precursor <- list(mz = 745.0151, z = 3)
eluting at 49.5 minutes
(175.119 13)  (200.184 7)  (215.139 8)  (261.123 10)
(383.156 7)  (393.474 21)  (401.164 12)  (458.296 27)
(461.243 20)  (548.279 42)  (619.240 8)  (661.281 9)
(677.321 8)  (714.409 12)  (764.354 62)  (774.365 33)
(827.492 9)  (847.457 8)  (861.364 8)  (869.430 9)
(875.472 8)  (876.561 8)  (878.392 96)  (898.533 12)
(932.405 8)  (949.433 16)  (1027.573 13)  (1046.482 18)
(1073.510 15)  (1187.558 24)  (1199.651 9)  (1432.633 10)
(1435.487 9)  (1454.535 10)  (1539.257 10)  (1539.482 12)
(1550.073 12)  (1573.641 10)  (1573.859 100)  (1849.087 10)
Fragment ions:
  175.12 y1
  461.24 y4
  548.28 y5
  677.32 y6
  764.35 y7
  878.39 y8
  949.43 y9
  1046.48 y10
  401.16 b4
  661.28 b6
  774.37 b7
  1073.51 b10
  1187.56 b11
  861.36 y8-NH3
  932.41 y9-NH3
  383.16 b4-H2O
  869.43 b8-H2O
  261.12 int PY
Best hit: SPTDPYILADNPANSESGTQR [99%]
Chemical formula: C93H145N27O37
Precursor error: -2.7 ppm
Bonds covered: 12 of 20
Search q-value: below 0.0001
Taxon: Schistosoma mansoni

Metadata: The sample was obtained from Schistosoma mansoni. Sample conditions: material: esophageal fragment of adult worm; time: adult, 45 days after mouse infection. Digest: trypsin. The mass spectrometer used for acquisition was Q Exactive HF.